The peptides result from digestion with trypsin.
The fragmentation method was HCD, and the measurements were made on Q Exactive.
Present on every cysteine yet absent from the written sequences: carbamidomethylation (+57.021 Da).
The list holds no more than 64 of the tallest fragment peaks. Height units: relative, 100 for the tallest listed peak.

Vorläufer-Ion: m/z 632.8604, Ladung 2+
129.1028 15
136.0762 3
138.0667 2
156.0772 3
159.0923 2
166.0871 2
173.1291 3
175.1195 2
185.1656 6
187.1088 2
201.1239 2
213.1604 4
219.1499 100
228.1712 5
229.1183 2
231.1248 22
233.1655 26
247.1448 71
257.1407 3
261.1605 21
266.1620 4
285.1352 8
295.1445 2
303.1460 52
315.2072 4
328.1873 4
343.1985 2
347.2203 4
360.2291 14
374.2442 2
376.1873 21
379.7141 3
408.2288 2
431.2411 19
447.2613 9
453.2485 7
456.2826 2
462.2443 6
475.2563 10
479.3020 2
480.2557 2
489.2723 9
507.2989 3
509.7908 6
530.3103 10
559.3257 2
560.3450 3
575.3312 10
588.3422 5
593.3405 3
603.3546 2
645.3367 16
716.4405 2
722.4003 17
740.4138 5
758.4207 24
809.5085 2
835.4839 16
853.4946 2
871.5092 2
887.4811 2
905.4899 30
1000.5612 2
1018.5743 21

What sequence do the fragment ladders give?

The precursor is at m/z 632.8604, its charge is 2+, and its neutral mass is 1263.706 Da.

Reading from the C-terminal end, the y series starts at water plus a proton (19.018):
y1 166.0871: +147.0693 = F
y2 303.1460: +137.0589 = H
y3 431.2411: +128.0951 = K
y4 530.3103: +99.0692 = V
y5 645.3367: +115.0264 = D
y6 758.4207: +113.0840 = L/I
y7 905.4899: +147.0692 = F
y8 1018.5743: +113.0844 = L/I
What remains between the final y ion and the whole peptide (MH+)? 246.14 = a gap that could be F + V

b series (read from the N-terminus; start 1.007, a proton):
b2 247.1448: +246.1375 = a gap that could be F + V
b3 360.2291: +113.0843 = L/I
b4 507.2989: +147.0698 = F

That gives (246.1375 Da)LFLDVKHF; these steps do not settle the rest. Read L as L or I.

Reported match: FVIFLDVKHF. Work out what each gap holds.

FV weighs 246.137, for the gap of 246.1375.
Its calculated mass is 1263.702 Da, and the precursor gives 1263.706.

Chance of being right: 99%
Marked peaks:
a2: 219.15
b2: 247.14
y2: 303.15
y7: 905.49
IF-CO internal: 233.17
y6: 758.42
FLD internal: 376.19
IF internal: 261.16
y8: 1018.57
y3: 431.24
y5: 645.34
b3: 360.23
y4: 530.31
FLDV internal: 475.26
IFLD internal: 489.27
y2-H2O: 285.14
y7(2+): 453.25
y8(2+): 509.79
VI-CO internal: 185.17
y6-H2O: 740.41
VK internal: 228.17
KH internal: 266.16
LDV internal: 328.19
VI internal: 213.16
b4: 507.30
y6(2+): 379.71
y7-H2O: 887.48
IFL internal: 374.24
DVKH internal: 480.26
a4: 479.30
y1: 166.09
y9(2+): 559.33
y8-H2O: 1000.56
LD-CO internal: 201.12
LD internal: 229.12
LDVK internal: 456.28
DVK internal: 343.20